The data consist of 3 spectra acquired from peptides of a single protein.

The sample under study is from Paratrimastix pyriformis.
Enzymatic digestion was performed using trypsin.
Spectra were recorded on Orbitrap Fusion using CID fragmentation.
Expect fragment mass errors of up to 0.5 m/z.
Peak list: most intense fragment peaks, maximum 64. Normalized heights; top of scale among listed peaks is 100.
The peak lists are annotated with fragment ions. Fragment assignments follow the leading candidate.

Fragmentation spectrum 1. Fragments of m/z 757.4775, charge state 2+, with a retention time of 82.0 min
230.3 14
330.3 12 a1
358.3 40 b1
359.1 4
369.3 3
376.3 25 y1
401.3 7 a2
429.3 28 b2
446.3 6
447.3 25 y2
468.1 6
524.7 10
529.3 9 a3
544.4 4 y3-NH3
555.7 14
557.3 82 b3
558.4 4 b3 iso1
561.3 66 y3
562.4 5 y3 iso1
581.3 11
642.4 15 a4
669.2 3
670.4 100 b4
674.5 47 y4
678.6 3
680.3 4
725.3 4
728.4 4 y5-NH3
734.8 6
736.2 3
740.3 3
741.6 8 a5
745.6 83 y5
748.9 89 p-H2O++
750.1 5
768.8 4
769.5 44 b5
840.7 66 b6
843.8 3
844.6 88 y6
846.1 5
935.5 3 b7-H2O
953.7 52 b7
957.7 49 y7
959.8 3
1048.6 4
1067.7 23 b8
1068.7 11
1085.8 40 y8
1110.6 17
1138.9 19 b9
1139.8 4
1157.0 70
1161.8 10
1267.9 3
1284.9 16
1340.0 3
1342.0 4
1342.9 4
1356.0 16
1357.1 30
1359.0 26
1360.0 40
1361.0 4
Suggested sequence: [+229.1629]-QAQIVAINAK[+229.1629] 99%

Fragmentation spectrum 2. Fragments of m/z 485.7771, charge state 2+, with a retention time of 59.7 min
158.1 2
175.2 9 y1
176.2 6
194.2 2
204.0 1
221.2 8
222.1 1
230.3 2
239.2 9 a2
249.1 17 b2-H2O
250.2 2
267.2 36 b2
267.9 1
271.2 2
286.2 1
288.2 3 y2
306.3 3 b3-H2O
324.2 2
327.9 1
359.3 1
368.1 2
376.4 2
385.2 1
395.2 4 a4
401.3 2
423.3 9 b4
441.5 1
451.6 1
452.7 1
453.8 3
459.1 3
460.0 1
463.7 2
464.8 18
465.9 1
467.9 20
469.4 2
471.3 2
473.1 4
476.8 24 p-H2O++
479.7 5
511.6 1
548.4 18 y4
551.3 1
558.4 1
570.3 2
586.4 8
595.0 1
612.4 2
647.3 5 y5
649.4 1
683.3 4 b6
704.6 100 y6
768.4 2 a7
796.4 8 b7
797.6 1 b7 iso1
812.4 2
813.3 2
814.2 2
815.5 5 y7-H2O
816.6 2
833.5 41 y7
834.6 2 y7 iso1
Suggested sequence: HEGVFILR 99%

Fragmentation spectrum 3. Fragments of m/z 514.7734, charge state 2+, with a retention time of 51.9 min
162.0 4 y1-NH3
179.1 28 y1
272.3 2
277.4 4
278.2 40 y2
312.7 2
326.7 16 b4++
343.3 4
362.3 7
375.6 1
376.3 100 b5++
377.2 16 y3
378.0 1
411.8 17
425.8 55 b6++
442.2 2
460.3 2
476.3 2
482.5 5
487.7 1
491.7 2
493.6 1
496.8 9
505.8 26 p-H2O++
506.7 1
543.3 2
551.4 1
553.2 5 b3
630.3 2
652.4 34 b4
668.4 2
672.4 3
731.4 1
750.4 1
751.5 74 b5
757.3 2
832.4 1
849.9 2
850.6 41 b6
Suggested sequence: [+229.1629]-DHAVVVC[+57.0215] 99%

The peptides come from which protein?
rRNA 2'-O-methyltransferase fibrillarin (PAPYR_3237, A0ABQ8UQ75).

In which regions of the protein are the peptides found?
HEGVFILR (80-87), QAQIVAINAK (232-241), DHAVVVC (295-301).

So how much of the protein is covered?
Coverage 8% (25/317 residues).